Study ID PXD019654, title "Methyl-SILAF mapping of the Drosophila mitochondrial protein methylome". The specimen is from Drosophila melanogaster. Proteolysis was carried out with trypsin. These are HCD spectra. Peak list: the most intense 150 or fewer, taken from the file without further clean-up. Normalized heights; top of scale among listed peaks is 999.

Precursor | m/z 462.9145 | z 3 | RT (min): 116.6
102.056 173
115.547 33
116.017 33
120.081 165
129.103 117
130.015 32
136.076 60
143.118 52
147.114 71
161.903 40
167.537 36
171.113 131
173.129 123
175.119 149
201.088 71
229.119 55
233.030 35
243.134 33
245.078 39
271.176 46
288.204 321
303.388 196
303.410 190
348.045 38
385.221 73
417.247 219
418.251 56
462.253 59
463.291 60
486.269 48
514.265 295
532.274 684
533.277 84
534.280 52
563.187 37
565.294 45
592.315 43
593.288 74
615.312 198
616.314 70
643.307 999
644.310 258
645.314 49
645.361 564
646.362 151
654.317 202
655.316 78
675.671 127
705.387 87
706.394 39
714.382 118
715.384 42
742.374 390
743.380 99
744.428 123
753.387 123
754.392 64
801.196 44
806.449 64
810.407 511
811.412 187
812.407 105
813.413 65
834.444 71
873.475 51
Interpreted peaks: [(643.307, "b5"), (532.274, "y4"), (645.361, "y5"), (742.374, "b6"), (288.204, "y2"), (514.265, "b4"), (644.310, "b5 iso1"), (417.247, "y3"), (615.312, "a5"), (102.056, "Imm-E"), (646.362, "y5 iso1"), (175.119, "y1"), (744.428, "y6"), (714.382, "a6"), (743.380, "b6 iso1"), (533.277, "y4 iso1"), (385.221, "b3"), (616.314, "a5 iso1"), (418.251, "y3 iso1"), (229.119, "int(DL)"), (534.280, "y4 iso2"), (873.475, "y7"), (645.314, "b5 iso2"), (486.269, "a4"), (271.176, "y2-17"), (715.384, "a6 iso1"), (245.078, "int(DE)"), (243.134, "int(LE)")]
Proposed peptide: RDLEEVLDEIR
Certainty: firm
Modifications: none; Molecular formula: C58H99N17O22; Calculated mass: 1385.7151 Da; Error: +4.8 ppm; Explained intensity: 61%; Bonds covered: 8 of 10; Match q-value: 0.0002; Source protein: Leucine-rich PPR motif-containing protein, mitochondrial (bsf, Q9VJ86); Observed mass: 1385.722 Da; Stretches of unproven order: R1-L3